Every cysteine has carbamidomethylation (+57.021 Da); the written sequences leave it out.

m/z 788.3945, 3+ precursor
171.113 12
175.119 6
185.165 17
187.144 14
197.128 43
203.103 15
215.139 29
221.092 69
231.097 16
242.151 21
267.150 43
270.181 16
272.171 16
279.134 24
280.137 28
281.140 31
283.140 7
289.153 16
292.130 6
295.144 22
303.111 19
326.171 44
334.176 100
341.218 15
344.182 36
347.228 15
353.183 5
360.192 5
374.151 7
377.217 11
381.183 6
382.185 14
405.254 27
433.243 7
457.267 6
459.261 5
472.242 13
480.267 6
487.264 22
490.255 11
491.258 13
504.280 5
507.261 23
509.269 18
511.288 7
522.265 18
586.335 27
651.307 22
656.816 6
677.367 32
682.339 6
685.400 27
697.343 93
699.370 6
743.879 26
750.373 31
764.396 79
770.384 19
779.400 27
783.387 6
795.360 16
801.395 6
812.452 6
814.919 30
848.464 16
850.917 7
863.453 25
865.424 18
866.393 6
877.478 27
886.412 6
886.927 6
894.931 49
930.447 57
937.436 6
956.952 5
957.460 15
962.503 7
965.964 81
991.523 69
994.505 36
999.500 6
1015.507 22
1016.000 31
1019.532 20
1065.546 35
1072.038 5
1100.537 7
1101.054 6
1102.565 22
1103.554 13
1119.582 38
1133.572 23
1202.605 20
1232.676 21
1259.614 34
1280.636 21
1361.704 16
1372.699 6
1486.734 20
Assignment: YGLVAACAAGGLGHAMIVERYPS
Certainty: high, 99%
Elemental formula: C104H163N29O30S2; Matched intensity: 43%; Bond coverage: 20 of 22; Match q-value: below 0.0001; Source protein: Trifunctional enzyme subunit beta, mitochondrial (NEMVEDRAFT_v1g120584, A7SJI9); Location: 415-437; Species: Nematostella vectensis
Fragment ions:
ion	m/z
y2+	203.10
b2+	221.09
int VAA	242.15
int GLV	270.18
int AAC	303.11
b3+	334.18
int GLVA	341.22
int AACA	374.15
b4+	433.24
b5+	504.28
y4+	522.27
y5+	651.31
y14++	743.88
y6+	750.37
y15-H2O++	770.38
y15++	779.40
y16++	814.92
y7+	863.45
y17-NH3++	886.41
y17++	894.93
y18++	930.45
y19-H2O++	956.95
y19-NH3++	957.46
y19++	965.96
y8+	994.51
b20++	999.50
y20++	1015.51
y20++ M+1	1016.00
y9+	1065.55
y21++	1072.04
y22++	1100.54
y10+	1202.61
y11+	1259.61
b14-H2O+	1280.64
y12+	1372.70
y14+	1486.73

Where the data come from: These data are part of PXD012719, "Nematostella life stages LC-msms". Sample organism: Nematostella vectensis. Enzyme used for proteolysis: trypsin. Spectra from Q Exactive, fragmentation method HCD.